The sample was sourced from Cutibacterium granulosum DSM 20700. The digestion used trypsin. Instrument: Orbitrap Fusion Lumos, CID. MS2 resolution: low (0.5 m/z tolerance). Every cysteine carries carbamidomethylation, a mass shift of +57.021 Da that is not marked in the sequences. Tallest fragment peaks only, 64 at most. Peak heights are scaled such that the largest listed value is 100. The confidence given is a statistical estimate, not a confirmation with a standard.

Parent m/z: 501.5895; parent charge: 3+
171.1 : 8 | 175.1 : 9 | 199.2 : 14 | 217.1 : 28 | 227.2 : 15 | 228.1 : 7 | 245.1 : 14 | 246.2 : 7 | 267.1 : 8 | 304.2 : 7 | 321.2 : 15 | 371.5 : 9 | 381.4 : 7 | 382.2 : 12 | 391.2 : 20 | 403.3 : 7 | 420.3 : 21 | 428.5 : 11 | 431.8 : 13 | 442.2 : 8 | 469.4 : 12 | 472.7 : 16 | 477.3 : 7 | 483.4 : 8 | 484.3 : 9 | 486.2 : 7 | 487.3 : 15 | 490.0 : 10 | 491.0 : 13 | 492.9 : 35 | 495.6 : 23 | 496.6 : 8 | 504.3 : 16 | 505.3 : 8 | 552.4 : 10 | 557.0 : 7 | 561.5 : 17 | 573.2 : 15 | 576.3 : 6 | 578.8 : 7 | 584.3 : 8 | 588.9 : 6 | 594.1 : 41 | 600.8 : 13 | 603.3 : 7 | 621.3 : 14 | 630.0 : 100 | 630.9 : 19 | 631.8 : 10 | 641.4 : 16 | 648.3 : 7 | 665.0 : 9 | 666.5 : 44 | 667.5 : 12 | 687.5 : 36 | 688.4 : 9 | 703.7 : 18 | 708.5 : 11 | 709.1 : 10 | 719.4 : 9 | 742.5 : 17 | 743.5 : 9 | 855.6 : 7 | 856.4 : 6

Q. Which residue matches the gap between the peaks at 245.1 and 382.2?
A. With a residue mass of 137.1, histidine (H) matches the gap of 137.1.

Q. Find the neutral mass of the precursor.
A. Using (m/z − 1.00728) × 3, the mass is 1501.747 Da.

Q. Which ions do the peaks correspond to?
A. y1 +R (175.1) | y2 +E (304.2) | y3 +S (391.2) | y4 +L (504.3) | y5 +H (641.4) | y5++ (321.2) | y6 +T (742.5) | y7 +L (855.6) | y7++ (428.5) | y9++ +EH (561.5) | y10++ +H (630.0) | y11++ +F (703.7) | b2 +PF (245.1) | b3 +H (382.2) | b5 +EH (648.3) | b6++ +L (381.4) | b7++ +T (431.8) | b9++ +HL (557.0) | b11++ +SE (665.0) | y4-H2O (486.2) | y4-NH3 (487.3) | a2 (217.1) | prec-H2O+++ (495.6) | y6 13C (743.5)

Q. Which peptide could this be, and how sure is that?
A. PFHEHLTHLSER 99%